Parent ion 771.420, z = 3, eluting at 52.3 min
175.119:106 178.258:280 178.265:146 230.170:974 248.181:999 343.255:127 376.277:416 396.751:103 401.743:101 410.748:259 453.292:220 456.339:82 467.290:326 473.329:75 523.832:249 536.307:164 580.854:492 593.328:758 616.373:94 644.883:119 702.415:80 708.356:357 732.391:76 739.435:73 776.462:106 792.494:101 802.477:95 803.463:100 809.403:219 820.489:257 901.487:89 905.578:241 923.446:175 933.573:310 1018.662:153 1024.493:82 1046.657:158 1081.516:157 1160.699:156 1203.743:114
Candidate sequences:
1. (tmt)-RVYATILNAGTNTDGC(cam)K(tmt) (99%)
PTMs: a TMT 6/10/11-plex tag on the N-terminus, carbamidomethylation on C16 and a TMT 6/10/11-plex tag on K17
Share of listed intensity explained: 72%
Bonds covered: 12 of 16
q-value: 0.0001
Observed mass: 2311.238 Da
Peak annotations:
* 230.170 = intact tag
* 376.277 = y1
* 401.743 = b5-H2O++
* 410.748 = b5++
* 467.290 = b6++
* 523.832 = b7++
* 536.307 = y2
* 580.854 = b8++
* 593.328 = y3
* 616.373 = b9++
* 644.883 = b10++
* 702.415 = b4-NH3
* 708.356 = y4
* 792.494 = a5
* 802.477 = b5-H2O
* 803.463 = b5-NH3
* 809.403 = y5
* 820.489 = b5
* 905.578 = a6
* 923.446 = y6
* 933.573 = b6
* 1018.662 = a7
* 1024.493 = y7
* 1046.657 = b7
* 1081.516 = y8
* 1160.699 = b8

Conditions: Source species: Cricetulus griseus. Sample conditions: tmt channels: CHO-K1-IgG cells, CHL-YN-IgG cells, lung tissue (triplicates); fraction: 24. Digestion: trypsin. The spectra come from Orbitrap Fusion Lumos, and fragmentation was by HCD.